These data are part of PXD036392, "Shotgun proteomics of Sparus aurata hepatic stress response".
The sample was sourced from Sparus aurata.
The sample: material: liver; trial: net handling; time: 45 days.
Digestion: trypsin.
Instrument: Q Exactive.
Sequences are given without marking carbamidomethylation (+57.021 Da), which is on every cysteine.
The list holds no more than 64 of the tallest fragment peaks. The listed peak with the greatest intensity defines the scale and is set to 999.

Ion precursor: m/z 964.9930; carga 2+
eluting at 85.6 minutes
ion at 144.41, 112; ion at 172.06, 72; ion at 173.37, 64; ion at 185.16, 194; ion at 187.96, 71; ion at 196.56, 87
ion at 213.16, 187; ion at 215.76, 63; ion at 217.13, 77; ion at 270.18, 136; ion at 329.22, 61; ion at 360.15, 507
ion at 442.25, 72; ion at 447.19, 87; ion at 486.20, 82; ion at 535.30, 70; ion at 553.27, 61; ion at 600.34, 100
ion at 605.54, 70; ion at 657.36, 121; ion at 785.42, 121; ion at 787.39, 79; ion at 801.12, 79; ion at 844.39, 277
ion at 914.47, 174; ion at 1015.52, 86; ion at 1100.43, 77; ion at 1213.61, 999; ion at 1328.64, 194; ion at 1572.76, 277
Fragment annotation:
ion	m/z
y11	1213.61
int. PFD	360.15
y14	1572.76
a2	185.16
y12	1328.64
b2	213.16
b9	914.47
b3	270.18
y6	657.36
y7	785.42
y5	600.34
int. SPFD	447.19
b10	1015.52
Best candidate: IVGSPFDPTTEQGPQISR, almost certain, 99%
Modifications: none; Calculated monoisotopic mass: 1927.9640 Da; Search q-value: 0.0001; From protein: Aldehyde dehydrogenase 1 family, member A2 (ALDH1A2, A0A671YRP8); Location: 365-382; Precursor neutral mass: 1927.971 Da